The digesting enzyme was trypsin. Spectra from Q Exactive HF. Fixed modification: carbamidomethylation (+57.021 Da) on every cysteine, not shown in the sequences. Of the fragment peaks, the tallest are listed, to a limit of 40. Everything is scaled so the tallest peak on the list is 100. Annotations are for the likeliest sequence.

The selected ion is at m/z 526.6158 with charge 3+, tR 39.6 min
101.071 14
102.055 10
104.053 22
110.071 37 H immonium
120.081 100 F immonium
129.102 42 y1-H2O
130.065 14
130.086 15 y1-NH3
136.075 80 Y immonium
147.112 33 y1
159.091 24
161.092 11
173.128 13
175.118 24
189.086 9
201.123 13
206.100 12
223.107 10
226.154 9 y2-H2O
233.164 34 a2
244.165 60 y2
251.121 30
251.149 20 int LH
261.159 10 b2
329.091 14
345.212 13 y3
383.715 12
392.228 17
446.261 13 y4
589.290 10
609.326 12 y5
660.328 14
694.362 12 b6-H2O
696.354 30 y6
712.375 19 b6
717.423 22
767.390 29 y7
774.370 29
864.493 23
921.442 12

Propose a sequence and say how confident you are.
LFLHNSVASYTTPK
Confidence: firm